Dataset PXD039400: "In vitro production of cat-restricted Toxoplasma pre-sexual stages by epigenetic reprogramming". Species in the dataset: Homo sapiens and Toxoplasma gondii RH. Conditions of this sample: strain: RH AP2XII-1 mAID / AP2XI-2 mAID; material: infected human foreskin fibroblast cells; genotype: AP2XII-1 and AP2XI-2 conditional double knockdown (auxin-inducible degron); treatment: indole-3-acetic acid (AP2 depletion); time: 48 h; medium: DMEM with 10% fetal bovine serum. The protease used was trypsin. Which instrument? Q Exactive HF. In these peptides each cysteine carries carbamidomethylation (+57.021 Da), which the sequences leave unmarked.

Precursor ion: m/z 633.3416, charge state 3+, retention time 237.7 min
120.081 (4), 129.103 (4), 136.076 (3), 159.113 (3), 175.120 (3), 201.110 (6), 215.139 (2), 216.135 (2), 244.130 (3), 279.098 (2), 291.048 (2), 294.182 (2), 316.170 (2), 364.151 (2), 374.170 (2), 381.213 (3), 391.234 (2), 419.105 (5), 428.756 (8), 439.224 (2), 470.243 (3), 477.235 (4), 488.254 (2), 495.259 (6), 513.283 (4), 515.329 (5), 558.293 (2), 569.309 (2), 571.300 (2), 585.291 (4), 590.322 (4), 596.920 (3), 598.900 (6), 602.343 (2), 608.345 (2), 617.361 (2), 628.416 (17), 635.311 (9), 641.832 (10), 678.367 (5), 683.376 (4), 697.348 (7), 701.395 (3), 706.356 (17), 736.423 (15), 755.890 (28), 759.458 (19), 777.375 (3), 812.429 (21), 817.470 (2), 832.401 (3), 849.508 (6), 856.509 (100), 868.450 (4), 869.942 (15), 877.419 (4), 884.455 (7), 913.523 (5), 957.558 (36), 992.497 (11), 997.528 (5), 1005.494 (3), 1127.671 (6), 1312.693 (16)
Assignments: y13-NH3++ (755.890), b8-H2O (812.429), y11 (1312.693), y7 (884.455), y4 (495.259), y8 (997.528), y5-H2O (590.322), b7 (683.376), F immonium (120.081), y3 (381.213), y5 (608.345), int(PFALE) (558.293), int(PFA) (316.170), y2 (294.182)
Candidates:
1. EAVASKPFALEFINSKF, probability 99%
PTMs: none
Chemical formula: C90H136N20O25
Monoisotopic mass: 1896.9985 Da
Precursor error: +2.3 ppm
Cleavages seen: 8 of 16
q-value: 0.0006
Protein match: HEAT repeat-containing protein (BN1205_024070, B9PGR6)
Position in protein: 1153-1169
Neutral mass: 1897.003 Da